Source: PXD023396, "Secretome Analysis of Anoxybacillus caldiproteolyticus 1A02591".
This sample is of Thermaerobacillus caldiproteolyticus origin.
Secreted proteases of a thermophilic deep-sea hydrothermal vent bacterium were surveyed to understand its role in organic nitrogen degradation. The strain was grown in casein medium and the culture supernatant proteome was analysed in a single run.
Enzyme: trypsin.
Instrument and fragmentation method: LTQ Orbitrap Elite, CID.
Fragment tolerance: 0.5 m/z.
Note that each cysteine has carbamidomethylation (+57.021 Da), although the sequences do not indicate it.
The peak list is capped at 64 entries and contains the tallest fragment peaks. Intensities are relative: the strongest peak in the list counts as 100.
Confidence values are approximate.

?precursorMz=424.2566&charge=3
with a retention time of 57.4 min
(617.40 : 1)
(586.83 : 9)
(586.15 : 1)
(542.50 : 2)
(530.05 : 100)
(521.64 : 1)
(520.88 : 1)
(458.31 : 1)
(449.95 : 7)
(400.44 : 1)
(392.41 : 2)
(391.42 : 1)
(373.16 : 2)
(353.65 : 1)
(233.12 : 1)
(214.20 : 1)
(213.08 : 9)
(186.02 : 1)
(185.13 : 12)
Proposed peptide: VICVTNLKPVK - probable
Bond coverage: 3 of 10
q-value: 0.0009
Order taken from the database: V4-K11
Ions assigned: a(2) (185.13) | b(2) (213.08) | b(3) (373.16) | y(8)^2 (449.95) | y(9)^2 (530.05) | y(10)^2 (586.83)